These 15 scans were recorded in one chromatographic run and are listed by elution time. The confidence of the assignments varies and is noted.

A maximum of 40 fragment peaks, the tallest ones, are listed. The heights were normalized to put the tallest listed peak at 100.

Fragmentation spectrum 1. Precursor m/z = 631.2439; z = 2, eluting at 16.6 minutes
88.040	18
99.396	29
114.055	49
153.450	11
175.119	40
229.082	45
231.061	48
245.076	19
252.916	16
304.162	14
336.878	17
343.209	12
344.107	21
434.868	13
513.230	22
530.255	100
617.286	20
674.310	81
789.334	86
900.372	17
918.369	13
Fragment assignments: 175.119 -> y1, 304.162 -> y2, 530.255 -> y4, 617.286 -> y5, 674.310 -> y6, 789.334 -> y7, 918.369 -> y8, 114.055 -> b1, 229.082 -> b2, 344.107 -> b3, 513.230 -> y4-NH3, 900.372 -> y8-H2O, 231.061 -> internal-DD, 245.076 -> internal-DE, 88.040 -> immonium D
Best hit: [Acetyl]-ADDEDGSPEER (very high, 99%)
Modified residues: acetylation on the N-terminus
Molecular formula: C48H72N14O26
Measured neutral mass: 1260.473 Da

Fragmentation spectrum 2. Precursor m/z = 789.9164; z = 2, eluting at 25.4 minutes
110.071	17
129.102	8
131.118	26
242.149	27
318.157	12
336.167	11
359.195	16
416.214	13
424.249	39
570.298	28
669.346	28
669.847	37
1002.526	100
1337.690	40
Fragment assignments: 359.195 -> y3, 416.214 -> y4, 1002.526 -> y9, 570.298 -> y10(2+), 1337.690 -> y12, 669.346 -> y12(2+), 242.149 -> b2, 129.102 -> y1-H2O, 318.157 -> internal-PTH-H2O, 336.167 -> internal-PTH, 110.071 -> immonium H, 669.847 -> y12(2+) 13C
Best hit: LQPTHPVYNIGPDK (high, 90%)
Modified residues: none
Molecular formula: C72H111N19O21
Measured neutral mass: 1577.818 Da

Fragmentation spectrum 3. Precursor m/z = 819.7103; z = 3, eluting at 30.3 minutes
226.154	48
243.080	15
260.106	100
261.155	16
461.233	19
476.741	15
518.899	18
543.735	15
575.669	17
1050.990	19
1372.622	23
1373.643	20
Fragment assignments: 261.155 -> y2, 461.233 -> y4, 1372.622 -> y12, 260.106 -> b2, 243.080 -> b2-NH3, 226.154 -> internal-PK
Best hit: MQVDQEEPKPEETQQAQAENK (low, 60%); else something else (low, 40%)
Measured neutral mass: 2456.109 Da

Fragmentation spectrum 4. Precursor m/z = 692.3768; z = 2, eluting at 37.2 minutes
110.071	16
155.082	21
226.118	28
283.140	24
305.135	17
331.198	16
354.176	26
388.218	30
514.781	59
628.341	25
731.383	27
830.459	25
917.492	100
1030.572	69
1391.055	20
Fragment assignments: 331.198 -> y3, 388.218 -> y4, 731.383 -> y7, 830.459 -> y8, 917.492 -> y9, 1030.572 -> y10, 628.341 -> y13(2+), 226.118 -> b3, 283.140 -> b4, 354.176 -> b5, 155.082 -> internal-GP
Best hit: AGPGALSVTIEGPSK (very high, 99%)
Modified residues: none
Molecular formula: C60H102N16O21
Measured neutral mass: 1382.739 Da

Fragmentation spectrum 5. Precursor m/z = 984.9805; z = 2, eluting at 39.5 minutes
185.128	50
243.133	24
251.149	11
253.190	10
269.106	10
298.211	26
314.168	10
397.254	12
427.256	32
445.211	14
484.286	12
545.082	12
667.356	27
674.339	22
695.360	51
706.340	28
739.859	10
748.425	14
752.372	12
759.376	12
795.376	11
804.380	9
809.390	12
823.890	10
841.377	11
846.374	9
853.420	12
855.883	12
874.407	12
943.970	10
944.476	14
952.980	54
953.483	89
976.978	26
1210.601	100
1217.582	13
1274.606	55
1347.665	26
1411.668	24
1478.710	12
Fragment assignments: 397.254 -> y3, 484.286 -> y4, 759.376 -> y6, 874.407 -> y7, 1217.582 -> y10, 1274.606 -> y11, 1411.668 -> y12, 706.340 -> y12(2+), 185.128 -> b2, 298.211 -> b3, 427.256 -> b4, 695.360 -> b6, 752.372 -> b7, 853.420 -> b8, 1210.601 -> y11-CH4SO, 1347.665 -> y12-CH4SO, 674.339 -> y12-CH4SO(2+), 1478.710 -> y13-CH4SO, 846.374 -> b15-H2O(2+), 667.356 -> a6, 952.980 -> prec-CH4SO(2+), 243.133 -> internal-IE, 251.149 -> internal-HL, 269.106 -> internal-MH, 314.168 -> internal-AIE, 445.211 -> internal-AIEM, 953.483 -> prec-CH4SO(2+) 13C
Best hit: IAIEMHGTLEDQM[Oxidation]SHLK (very high, 99%)
Modified residues: oxidation on M13
Molecular formula: C83H137N23O28S2
Measured neutral mass: 1967.946 Da

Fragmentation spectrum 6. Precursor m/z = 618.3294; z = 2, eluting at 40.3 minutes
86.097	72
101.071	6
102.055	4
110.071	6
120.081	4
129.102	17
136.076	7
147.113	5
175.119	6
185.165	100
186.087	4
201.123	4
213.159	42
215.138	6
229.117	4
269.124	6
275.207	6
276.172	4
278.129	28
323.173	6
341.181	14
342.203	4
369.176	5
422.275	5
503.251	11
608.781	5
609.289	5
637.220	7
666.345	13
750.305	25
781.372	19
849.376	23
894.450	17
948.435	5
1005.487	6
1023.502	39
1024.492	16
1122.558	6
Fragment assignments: 147.113 -> y1, 275.207 -> y2, 422.275 -> y3, 666.345 -> y5, 781.372 -> y6, 894.450 -> y7, 1023.502 -> y8, 1122.558 -> y9, 213.159 -> b2, 342.203 -> b3, 129.102 -> y1-H2O, 1005.487 -> y8-H2O, 503.251 -> y8-H2O(2+), 185.165 -> a2, 201.123 -> internal-VE-CO, 229.117 -> internal-VE, 276.172 -> internal-FK, 86.097 -> immonium L/I, 102.055 -> immonium E, 120.081 -> immonium F
Best hit: LVEIDDEFKK (very high, 99%)
Modified residues: none
Molecular formula: C56H90N12O19
Measured neutral mass: 1234.644 Da

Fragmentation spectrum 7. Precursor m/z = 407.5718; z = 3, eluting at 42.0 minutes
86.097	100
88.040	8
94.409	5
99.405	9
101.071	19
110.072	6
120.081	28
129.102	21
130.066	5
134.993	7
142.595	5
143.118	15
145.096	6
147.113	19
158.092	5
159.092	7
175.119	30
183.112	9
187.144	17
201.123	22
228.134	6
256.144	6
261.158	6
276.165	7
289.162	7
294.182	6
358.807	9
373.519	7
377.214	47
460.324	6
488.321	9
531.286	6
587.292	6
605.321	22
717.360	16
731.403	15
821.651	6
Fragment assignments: 175.119 -> y1, 276.165 -> y2, 377.214 -> y3, 605.321 -> y5, 488.321 -> b4, 731.403 -> b6, 158.092 -> y1-NH3, 460.324 -> a4, 228.134 -> internal-VQ, 261.158 -> internal-LF, 86.097 -> immonium L/I, 88.040 -> immonium D, 101.071 -> immonium Q, 120.081 -> immonium F
Best hit: KLFVQDLTTR (very high, 99%)
Modified residues: none
Molecular formula: C55H93N15O16
Measured neutral mass: 1219.694 Da

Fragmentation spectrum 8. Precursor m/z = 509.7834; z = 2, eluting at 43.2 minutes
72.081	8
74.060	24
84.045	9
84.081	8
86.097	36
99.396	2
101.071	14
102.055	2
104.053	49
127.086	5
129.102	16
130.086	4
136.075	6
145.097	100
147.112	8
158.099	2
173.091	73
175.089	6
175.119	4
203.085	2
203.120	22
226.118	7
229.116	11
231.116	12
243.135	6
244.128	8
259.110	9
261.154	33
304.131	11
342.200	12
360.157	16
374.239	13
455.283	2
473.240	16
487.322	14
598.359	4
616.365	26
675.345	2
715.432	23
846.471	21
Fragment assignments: 147.112 -> y1, 261.154 -> y2, 374.239 -> y3, 487.322 -> y4, 616.365 -> y5, 715.432 -> y6, 846.471 -> y7, 173.091 -> b2, 304.131 -> b3, 129.102 -> y1-H2O, 130.086 -> y1-NH3, 244.128 -> y2-NH3, 598.359 -> y5-H2O, 74.060 -> a1, 145.097 -> a2, 175.089 -> internal-AM-CO, 203.085 -> internal-AM, 203.120 -> internal-MV-CO, 229.116 -> internal-VE, 231.116 -> internal-MV, 243.135 -> internal-EL, 342.200 -> internal-VEL, 360.157 -> internal-MVE, 455.283 -> internal-VELI, 473.240 -> internal-MVEL, 72.081 -> immonium V, 84.045 -> immonium E-H2O, 84.081 -> immonium K-NH3, 86.097 -> immonium L/I, 102.055 -> immonium E, 104.053 -> immonium M
Best hit: TAMVELINK (very high, 99%)
Modified residues: none
Molecular formula: C44H79N11O14S
Measured neutral mass: 1017.552 Da

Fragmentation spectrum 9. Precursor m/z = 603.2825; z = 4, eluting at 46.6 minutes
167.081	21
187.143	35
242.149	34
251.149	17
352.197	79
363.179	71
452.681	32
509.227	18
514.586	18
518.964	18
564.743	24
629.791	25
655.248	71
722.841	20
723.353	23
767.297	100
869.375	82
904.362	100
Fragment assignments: 363.179 -> y3, 767.297 -> y7, 904.362 -> y8, 452.681 -> y8(2+), 509.227 -> y9(2+), 629.791 -> y11(2+), 722.841 -> y13(2+), 514.586 -> y14(3+), 352.197 -> b3, 869.375 -> b7, 564.743 -> y10-NH3(2+), 187.143 -> a2, 242.149 -> internal-LQ, 251.149 -> internal-LH
Best hit: TLHWDTDPSVLQLHSDSDMGR (high, 90%)
Modified residues: none
Molecular formula: C102H156N30O36S
Measured neutral mass: 2409.101 Da

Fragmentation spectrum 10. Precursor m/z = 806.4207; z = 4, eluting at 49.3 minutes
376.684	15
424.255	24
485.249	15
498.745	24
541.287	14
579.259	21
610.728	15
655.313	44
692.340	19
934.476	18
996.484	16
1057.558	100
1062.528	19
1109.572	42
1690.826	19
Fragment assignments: 579.259 -> y5, 692.340 -> y6, 934.476 -> y8, 1062.528 -> y10, 1690.826 -> y16, 1057.558 -> y20(2+), 655.313 -> b5, 376.684 -> b6(2+), 996.484 -> b8, 498.745 -> b8(2+), 1109.572 -> b9, 424.255 -> internal-PPTK
Best hit: HPPHWPPFIPPTKPEVTTTGAELIESTDK (high, 90%)
Modified residues: none
Molecular formula: C149H224N36O44
Measured neutral mass: 3221.654 Da

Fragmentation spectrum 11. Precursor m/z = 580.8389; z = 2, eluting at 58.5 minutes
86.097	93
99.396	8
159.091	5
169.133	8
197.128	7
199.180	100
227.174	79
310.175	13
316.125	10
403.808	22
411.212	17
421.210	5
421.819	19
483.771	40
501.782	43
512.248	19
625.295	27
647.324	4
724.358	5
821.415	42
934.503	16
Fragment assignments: 310.175 -> y2, 625.295 -> y4, 724.358 -> y5, 821.415 -> y6, 411.212 -> y6(2+), 934.503 -> y7, 227.174 -> b2, 421.210 -> y3-H2O, 199.180 -> a2, 169.133 -> internal-PV-CO, 197.128 -> internal-PV, 512.248 -> internal-PVWE, 86.097 -> immonium L/I, 159.091 -> immonium W
Best hit: LLLPVWEYK (very high, 99%)
Modified residues: none
Molecular formula: C59H89N11O13
Measured neutral mass: 1159.663 Da

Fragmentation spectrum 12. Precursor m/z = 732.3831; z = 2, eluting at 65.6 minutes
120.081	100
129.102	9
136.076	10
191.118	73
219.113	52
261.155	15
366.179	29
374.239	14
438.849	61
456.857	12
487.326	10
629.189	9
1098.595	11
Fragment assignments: 261.155 -> y2, 374.239 -> y3, 487.326 -> y4, 1098.595 -> y9, 219.113 -> b2, 366.179 -> b3, 129.102 -> y1-H2O, 191.118 -> a2, 120.081 -> immonium F, 136.076 -> immonium Y
Best hit: AFFAYYDVLLNK (high, 90%)
Modified residues: none
Molecular formula: C73H102N14O18
Measured neutral mass: 1462.752 Da

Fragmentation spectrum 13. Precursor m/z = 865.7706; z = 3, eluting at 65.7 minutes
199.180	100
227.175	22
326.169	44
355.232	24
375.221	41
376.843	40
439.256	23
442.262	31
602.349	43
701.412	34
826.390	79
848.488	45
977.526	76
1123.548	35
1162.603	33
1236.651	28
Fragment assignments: 375.221 -> y3, 602.349 -> y5, 701.412 -> y6, 848.488 -> y7, 977.526 -> y8, 1162.603 -> y10, 227.175 -> b2, 355.232 -> b3, 442.262 -> b4, 199.180 -> a2, 326.169 -> internal-PVE, 439.256 -> internal-PVEI
Best hit: IIQSPVEIGYDAM[Oxidation]NAEFVNLVEK (high, 90%)
Modified residues: oxidation on M13
Molecular formula: C116H183N27O38S
Measured neutral mass: 2594.290 Da

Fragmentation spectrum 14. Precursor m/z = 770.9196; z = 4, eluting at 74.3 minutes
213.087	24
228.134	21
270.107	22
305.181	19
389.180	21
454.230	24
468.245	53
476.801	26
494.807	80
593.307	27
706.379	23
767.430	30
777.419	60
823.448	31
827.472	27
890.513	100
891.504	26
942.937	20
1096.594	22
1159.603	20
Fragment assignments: 305.181 -> y3, 468.245 -> y4, 827.472 -> y7, 767.430 -> y13(2+), 228.134 -> b2, 593.307 -> b5, 706.379 -> b6, 777.419 -> b7, 890.513 -> b8, 1159.603 -> b11, 213.087 -> internal-PD, 270.107 -> internal-PDG
Best hit: VQVEHIALPDGFLQTLNQHIFLVYTGK (high, 90%)
Modified residues: none
Molecular formula: C144H222N36O39
Measured neutral mass: 3079.649 Da

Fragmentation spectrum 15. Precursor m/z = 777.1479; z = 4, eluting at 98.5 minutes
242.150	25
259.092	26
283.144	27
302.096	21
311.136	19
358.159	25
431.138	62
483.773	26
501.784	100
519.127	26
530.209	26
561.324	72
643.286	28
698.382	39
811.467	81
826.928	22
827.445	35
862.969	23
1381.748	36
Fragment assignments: 561.324 -> y5, 698.382 -> y6, 811.467 -> y7, 1381.748 -> y12, 302.096 -> b3, 431.138 -> b4, 530.209 -> b5, 643.286 -> b6, 242.150 -> internal-LQ, 259.092 -> internal-EE, 283.144 -> internal-YF-CO, 311.136 -> internal-YF, 358.159 -> internal-EEV
Best hit: GDEEVISTLQYFASAIDELNVLHTELAK (high, 90%)
Modified residues: none
Molecular formula: C138H217N33O48
Measured neutral mass: 3104.562 Da

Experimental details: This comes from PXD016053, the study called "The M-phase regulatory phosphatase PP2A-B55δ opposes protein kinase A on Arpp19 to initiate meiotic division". The material is from Xenopus laevis. The study asks which phosphatase dephosphorylates Arpp19 at serine 109 to release Xenopus oocytes from prophase arrest in response to progesterone, and identifies PP2A-B55δ. Proteomic analysis by LC-MS/MS was used in support of this work. Proteins were cut into peptides with trypsin. The experiment used Q Exactive Plus as its mass spectrometer.